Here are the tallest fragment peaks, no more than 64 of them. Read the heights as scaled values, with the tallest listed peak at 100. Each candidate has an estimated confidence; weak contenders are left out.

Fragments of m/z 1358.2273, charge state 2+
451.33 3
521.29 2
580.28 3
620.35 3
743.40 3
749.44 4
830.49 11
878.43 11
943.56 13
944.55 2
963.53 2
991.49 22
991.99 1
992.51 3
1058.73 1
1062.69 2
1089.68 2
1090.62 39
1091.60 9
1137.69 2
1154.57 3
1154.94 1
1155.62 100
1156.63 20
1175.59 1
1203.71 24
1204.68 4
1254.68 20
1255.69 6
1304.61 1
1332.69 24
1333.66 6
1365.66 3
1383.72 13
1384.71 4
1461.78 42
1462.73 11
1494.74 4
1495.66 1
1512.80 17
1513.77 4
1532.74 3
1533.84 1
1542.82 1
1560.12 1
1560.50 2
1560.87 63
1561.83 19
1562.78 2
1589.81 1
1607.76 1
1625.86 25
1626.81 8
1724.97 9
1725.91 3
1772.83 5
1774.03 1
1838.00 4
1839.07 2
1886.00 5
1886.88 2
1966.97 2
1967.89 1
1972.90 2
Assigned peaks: 451.33 y1, 580.28 y2, 743.40 y3, 830.49 y4, 943.56 y5, 1155.62 y7, 1254.68 y8, 1383.72 y9, 1512.80 y10, 1625.86 y11, 1724.97 y12, 1838.00 y13, 521.29 b2, 620.35 b3, 749.44 b4, 878.43 b5, 991.49 b6, 1090.62 b7, 1203.71 b8, 1332.69 b9, 1461.78 b10, 1560.87 b11, 1772.83 b13, 1886.00 b14, 1137.69 y7-H2O, 1365.66 y9-H2O, 1494.74 y10-H2O, 1542.82 b11-H2O, 944.55 y5 iso1, 1091.60 b7 iso1, 1156.63 y7 iso1, 1204.68 b8 iso1, 1255.69 y8 iso1, 1333.66 b9 iso1, 1384.71 y9 iso1, 1462.73 b10 iso1, 1513.77 y10 iso1, 1561.83 b11 iso1, 1626.81 y11 iso1, 1725.91 y12 iso1, 1774.03 b13 iso1, 1839.07 y13 iso1, 1886.88 b14 iso1
Proposed peptide: (+304.21)-SEVEELVLEEVPDISYEK(+304.21)
Estimated confidence: very high
Formula: C109[13C]14H197N21[15N]4O42; Calculated mass: 2714.4399 Da; Matched intensity: 94%; Cleavages seen: 15 of 17; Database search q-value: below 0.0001; From protein: AAA ATPase forming ring-shaped complexes (arc, A0A291Q4L0); Protein's organism: Streptomyces formicae

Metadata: The sample is from Streptomyces formicae. Recorded for this sample: material: whole-cell biomass; medium: SFM agar; time: 5 days growth. The sample was digested using trypsin. Acquired on Orbitrap Eclipse with CID. Low-resolution MS/MS; allow 0.5 m/z on fragment masses.